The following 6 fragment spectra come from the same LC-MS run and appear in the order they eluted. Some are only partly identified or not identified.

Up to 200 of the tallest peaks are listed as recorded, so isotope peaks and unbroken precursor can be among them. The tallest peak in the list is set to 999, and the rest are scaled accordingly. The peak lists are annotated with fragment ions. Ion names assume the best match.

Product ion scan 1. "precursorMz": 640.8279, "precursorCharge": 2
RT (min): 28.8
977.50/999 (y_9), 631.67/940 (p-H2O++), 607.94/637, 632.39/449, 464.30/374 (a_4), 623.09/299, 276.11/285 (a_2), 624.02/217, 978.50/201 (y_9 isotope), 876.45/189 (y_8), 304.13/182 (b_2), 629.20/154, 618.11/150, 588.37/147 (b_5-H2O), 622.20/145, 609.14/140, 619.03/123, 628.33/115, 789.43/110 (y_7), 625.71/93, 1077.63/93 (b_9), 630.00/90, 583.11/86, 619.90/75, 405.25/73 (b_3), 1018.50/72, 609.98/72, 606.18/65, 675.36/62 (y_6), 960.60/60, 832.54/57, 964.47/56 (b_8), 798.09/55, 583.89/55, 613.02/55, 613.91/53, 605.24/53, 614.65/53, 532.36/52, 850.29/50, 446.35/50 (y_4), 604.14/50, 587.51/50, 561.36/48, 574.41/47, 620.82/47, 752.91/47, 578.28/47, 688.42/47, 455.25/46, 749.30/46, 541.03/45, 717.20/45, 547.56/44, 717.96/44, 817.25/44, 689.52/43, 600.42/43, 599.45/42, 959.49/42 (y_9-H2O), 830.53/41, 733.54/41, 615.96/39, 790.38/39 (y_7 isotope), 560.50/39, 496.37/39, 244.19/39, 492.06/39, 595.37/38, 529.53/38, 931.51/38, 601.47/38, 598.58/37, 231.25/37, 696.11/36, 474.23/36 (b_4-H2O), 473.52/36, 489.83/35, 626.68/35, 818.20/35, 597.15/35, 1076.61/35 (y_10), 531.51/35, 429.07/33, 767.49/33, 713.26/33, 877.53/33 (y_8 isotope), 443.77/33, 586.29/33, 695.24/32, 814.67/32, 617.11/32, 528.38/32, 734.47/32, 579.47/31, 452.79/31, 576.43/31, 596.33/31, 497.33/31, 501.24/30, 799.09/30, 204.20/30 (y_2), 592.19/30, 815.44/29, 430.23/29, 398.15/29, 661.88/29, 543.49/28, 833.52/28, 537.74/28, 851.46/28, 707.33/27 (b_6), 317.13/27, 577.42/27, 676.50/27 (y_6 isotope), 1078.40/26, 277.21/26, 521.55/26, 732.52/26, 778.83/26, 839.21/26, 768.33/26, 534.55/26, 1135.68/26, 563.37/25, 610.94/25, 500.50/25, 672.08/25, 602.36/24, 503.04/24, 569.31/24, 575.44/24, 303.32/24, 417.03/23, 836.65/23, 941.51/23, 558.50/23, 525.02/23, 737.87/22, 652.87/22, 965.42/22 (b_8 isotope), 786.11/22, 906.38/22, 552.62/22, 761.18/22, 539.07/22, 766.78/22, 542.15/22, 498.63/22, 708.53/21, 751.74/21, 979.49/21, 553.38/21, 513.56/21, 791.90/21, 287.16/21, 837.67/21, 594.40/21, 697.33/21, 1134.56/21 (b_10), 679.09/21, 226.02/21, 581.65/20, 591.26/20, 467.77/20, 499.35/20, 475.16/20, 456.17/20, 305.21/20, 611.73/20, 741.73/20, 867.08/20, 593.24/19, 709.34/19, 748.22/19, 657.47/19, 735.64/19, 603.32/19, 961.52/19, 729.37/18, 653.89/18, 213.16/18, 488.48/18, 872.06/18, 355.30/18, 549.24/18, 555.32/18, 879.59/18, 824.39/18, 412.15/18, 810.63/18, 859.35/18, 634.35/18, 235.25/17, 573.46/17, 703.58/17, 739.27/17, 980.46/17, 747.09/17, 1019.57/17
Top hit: [Carbamidomethyl]-FVTSNTQELGK
Chance of being right: 85%
Runners-up: none of these, 15%
Chemical formula: C55H89N15O20
Precursor mass error: +0.3 ppm
Backbone bonds with an ion: 10 of 10
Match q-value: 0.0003
Residues whose order the peaks leave open: none

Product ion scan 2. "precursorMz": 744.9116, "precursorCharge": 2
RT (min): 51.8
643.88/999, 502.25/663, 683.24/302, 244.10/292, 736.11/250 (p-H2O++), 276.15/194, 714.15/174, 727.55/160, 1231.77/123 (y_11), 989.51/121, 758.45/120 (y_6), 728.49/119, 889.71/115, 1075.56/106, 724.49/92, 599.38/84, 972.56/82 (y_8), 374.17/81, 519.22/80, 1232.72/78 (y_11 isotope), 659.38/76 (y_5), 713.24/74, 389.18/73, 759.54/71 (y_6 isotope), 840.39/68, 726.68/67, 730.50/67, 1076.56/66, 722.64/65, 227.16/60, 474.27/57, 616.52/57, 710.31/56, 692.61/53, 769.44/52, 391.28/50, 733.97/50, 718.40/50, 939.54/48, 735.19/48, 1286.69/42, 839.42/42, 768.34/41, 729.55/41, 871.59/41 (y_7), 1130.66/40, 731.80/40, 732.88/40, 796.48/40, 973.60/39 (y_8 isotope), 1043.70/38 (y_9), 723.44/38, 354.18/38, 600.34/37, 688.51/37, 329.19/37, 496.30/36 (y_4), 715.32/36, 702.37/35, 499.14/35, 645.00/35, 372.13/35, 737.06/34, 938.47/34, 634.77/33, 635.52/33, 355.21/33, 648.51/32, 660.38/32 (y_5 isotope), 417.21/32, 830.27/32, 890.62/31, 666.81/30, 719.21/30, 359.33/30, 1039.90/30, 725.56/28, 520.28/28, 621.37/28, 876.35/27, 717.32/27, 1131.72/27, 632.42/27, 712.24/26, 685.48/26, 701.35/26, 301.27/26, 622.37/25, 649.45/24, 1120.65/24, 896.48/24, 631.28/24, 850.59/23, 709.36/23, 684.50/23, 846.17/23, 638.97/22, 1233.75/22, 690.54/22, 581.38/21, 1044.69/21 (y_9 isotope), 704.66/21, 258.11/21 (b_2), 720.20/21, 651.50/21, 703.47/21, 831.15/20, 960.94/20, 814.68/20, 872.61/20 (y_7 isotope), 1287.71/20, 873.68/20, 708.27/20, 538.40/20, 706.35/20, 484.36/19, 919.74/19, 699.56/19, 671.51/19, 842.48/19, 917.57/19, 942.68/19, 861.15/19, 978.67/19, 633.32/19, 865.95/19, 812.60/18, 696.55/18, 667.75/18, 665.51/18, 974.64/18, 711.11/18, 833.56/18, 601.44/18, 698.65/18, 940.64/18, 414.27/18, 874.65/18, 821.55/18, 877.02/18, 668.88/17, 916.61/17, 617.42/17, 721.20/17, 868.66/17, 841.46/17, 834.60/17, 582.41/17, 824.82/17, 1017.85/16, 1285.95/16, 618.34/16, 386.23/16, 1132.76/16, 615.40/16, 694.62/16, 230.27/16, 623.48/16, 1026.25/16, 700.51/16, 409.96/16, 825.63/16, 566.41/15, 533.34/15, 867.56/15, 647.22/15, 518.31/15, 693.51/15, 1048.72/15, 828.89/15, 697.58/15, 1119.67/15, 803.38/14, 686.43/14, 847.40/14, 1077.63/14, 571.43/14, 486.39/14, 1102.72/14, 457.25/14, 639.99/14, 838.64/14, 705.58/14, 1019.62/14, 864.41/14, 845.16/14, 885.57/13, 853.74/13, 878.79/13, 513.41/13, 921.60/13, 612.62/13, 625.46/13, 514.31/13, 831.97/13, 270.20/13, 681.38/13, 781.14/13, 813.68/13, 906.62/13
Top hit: [Carbamidomethyl]-TVTSATIVYHLAR
Chance of being right: 35%
Runners-up: none of these, 65%

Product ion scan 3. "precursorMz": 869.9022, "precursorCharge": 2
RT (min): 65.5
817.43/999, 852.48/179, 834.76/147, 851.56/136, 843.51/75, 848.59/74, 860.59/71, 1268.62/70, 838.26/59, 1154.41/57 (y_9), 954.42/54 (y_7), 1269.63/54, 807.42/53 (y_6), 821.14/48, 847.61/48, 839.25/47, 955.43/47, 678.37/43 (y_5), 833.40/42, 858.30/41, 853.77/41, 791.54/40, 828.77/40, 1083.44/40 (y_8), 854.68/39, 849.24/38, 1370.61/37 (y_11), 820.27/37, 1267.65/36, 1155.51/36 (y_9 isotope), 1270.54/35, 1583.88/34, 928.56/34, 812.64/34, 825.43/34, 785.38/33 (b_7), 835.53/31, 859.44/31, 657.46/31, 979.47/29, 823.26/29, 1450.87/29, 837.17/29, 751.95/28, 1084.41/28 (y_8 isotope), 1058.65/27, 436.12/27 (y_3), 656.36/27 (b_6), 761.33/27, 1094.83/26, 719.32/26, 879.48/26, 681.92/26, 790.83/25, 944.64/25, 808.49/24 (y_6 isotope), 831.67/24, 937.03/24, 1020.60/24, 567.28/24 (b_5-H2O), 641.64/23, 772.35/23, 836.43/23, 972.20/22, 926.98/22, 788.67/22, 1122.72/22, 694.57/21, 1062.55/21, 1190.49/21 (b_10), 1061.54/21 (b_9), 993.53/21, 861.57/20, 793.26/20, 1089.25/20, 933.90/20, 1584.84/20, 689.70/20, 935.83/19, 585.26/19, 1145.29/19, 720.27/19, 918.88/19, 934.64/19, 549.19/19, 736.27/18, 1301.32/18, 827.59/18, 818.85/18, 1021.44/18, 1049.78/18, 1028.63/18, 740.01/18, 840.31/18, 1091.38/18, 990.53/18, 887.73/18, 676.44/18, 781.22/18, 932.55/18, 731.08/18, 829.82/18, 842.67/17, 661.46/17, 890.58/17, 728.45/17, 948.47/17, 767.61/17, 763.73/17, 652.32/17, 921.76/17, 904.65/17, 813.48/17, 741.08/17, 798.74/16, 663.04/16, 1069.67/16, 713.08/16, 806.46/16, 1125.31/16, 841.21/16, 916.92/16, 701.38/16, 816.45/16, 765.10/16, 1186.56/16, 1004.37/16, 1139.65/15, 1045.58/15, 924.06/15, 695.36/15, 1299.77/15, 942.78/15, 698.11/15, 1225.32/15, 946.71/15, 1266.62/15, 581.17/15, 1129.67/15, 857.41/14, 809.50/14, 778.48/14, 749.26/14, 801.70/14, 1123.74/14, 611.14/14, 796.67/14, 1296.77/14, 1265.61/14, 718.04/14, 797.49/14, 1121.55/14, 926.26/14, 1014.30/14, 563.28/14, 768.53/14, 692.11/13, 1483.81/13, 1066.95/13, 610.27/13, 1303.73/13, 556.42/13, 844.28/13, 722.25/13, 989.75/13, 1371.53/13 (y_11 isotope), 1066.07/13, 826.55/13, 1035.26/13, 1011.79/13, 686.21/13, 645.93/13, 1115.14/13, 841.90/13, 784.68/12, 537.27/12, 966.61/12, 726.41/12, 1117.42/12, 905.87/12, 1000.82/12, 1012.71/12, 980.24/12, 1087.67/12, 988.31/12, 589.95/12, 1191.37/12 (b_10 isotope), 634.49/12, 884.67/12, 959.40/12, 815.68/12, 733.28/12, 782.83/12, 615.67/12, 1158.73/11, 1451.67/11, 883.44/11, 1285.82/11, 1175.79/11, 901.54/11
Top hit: [Carbamidomethyl]-TPLSEAEFEEIM[Oxidation]NR
Chance of being right: 40%
Runners-up: none of these, 60%

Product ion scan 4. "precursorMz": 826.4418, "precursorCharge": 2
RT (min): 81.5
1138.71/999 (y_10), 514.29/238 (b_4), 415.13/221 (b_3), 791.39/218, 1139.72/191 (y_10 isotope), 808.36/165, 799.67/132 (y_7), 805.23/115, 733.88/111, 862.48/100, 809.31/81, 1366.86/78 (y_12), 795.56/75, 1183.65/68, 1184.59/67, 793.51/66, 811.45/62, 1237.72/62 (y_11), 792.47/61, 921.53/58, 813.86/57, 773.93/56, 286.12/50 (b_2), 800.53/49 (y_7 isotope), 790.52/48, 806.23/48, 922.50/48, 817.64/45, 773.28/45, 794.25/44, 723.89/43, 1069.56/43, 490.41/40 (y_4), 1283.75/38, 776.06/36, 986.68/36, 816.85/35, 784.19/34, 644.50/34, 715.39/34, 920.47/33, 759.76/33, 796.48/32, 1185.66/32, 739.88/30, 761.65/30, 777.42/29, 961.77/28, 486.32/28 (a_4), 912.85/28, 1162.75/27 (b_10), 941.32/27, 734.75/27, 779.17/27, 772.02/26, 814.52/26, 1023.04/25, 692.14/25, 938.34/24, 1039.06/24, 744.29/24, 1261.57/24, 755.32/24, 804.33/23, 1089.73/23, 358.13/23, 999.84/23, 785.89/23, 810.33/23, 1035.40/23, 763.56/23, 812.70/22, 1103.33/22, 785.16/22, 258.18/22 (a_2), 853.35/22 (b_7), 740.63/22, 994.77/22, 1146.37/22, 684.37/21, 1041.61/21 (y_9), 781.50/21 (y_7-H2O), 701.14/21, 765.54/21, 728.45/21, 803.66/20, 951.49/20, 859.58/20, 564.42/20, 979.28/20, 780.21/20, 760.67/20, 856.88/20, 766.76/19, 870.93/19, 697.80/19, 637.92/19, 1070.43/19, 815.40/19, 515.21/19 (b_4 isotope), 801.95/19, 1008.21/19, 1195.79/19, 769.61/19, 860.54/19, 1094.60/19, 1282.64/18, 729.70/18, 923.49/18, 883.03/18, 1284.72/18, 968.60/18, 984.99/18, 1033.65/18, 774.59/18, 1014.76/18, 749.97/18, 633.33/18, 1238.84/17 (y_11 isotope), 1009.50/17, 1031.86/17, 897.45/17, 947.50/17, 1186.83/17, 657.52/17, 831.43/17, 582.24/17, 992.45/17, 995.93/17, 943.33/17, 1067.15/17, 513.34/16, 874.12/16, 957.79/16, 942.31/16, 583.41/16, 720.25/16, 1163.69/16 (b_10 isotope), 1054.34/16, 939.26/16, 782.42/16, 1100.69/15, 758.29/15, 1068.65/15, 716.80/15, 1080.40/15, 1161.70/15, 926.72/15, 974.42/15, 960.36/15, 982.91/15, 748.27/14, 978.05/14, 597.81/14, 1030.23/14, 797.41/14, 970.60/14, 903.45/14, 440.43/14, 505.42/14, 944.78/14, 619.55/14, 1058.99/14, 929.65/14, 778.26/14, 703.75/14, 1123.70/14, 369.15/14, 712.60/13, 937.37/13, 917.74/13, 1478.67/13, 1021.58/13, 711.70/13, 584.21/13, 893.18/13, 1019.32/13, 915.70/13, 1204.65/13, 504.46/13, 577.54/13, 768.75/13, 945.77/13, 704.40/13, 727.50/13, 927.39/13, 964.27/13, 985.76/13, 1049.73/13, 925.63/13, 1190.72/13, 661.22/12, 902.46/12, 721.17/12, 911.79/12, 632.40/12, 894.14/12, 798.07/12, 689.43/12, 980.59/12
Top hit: [Carbamidomethyl]-VEEVPELPLVVEDK
Chance of being right: 70%
Runners-up: none of these, 30%

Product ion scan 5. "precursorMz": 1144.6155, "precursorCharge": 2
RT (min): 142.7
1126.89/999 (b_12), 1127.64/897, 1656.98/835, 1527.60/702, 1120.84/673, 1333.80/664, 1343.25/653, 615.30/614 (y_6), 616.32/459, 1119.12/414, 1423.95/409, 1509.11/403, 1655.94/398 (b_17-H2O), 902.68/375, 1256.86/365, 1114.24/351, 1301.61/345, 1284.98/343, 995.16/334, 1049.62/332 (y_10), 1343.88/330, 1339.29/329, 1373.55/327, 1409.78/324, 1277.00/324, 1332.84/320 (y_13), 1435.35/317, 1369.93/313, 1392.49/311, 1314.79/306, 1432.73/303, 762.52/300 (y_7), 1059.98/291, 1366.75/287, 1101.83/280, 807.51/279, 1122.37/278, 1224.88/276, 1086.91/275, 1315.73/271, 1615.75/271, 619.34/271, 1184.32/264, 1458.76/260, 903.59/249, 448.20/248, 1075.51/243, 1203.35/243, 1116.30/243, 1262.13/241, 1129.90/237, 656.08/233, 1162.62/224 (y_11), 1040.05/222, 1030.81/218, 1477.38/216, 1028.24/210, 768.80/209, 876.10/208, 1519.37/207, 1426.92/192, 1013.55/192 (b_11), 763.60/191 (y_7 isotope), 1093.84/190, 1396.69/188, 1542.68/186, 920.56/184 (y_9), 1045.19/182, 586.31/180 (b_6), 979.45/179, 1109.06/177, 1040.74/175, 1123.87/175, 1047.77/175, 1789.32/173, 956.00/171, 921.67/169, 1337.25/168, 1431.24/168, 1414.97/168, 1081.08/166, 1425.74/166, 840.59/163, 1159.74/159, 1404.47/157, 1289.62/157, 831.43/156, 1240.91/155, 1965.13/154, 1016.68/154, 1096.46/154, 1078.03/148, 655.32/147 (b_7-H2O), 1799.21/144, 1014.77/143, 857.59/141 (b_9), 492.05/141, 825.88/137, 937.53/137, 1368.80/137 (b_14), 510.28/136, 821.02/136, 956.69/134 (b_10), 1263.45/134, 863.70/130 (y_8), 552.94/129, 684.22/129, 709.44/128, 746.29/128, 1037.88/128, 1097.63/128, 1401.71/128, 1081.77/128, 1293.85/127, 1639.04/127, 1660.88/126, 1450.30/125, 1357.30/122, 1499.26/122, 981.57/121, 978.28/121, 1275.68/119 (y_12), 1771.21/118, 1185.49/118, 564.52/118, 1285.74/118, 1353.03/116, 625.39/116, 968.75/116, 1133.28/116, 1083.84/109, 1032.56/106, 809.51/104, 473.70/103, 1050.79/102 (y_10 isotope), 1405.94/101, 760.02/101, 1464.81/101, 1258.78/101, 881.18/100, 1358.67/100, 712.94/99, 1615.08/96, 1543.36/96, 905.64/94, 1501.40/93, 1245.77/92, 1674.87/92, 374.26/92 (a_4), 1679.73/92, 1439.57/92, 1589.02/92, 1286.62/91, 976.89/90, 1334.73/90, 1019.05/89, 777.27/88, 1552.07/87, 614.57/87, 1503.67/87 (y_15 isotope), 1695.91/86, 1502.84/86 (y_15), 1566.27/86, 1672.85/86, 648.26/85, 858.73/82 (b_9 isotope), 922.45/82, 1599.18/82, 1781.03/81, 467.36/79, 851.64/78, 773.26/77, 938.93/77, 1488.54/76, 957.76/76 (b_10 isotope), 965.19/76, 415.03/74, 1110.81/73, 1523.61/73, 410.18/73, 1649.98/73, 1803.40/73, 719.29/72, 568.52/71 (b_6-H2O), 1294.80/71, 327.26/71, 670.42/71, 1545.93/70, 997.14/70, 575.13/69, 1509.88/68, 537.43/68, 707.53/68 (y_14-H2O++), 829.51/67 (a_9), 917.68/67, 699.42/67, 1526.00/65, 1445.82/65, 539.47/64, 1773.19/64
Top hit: [Carbamidomethyl]-STGVALSIAVGLLEGTFPNTGAR
Chance of being right: 75%
Runners-up: none of these, 25%

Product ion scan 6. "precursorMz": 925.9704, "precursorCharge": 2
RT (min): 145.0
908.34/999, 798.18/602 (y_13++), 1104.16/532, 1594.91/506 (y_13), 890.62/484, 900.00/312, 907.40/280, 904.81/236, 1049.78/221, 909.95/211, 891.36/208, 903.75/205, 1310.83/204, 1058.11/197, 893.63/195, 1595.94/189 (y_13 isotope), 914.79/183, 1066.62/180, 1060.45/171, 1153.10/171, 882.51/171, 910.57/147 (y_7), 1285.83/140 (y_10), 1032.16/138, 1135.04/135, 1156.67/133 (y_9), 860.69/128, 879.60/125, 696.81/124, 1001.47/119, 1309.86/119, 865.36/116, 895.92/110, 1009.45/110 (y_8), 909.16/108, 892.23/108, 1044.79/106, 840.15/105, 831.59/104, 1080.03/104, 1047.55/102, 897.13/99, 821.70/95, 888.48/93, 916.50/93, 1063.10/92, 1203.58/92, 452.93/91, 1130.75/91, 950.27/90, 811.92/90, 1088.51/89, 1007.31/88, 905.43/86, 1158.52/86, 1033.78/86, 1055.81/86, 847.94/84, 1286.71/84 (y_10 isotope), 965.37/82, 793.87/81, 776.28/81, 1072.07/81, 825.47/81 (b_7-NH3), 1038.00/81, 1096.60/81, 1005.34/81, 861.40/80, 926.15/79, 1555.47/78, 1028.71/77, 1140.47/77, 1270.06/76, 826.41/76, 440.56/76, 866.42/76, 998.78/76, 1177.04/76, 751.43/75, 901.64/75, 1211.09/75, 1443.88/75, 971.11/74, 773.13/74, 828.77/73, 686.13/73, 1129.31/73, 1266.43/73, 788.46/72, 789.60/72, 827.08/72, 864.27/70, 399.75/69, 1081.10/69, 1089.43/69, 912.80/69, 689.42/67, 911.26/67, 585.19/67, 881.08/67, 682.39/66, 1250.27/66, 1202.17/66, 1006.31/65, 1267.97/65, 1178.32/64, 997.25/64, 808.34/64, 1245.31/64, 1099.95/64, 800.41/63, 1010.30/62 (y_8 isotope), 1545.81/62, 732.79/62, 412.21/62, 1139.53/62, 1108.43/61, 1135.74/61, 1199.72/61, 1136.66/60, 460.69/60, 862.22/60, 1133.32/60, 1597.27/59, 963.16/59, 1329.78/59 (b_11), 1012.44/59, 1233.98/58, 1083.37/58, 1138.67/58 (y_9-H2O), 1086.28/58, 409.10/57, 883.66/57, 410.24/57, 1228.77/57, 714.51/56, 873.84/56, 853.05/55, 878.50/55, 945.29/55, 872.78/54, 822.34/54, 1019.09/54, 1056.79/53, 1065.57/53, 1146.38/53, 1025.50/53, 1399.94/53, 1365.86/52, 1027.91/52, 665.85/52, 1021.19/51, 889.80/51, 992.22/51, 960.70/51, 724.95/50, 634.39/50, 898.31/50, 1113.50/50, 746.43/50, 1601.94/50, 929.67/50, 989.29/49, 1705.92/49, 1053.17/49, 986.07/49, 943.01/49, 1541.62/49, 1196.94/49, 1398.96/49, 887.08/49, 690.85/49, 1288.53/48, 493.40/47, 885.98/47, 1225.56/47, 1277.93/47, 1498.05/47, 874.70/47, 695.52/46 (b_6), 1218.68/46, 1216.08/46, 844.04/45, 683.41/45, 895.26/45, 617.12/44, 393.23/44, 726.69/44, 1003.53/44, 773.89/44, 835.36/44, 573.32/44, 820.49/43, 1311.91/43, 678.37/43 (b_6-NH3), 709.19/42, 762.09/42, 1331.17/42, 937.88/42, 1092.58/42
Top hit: [Carbamidomethyl]-AQPVIEFVC[Carbamidomethyl]EVLDFK
Chance of being right: 40%
Runners-up: none of these, 60%

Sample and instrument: This one is from Rattus norvegicus. Recorded for this sample: strain: A10 (ATCC CRL-1476); material: aortic vascular smooth muscle cells; medium: high glucose DMEM with 10% fetal bovine serum; treatment: anti-beta-catenin antibody pull-down; extract: immunoprecipitate eluate. The protein sample was treated with trypsin for digestion. Note that the data were acquired on LTQ Orbitrap Elite with CID fragmentation. Low-resolution MS/MS; allow 0.5 m/z on fragment masses.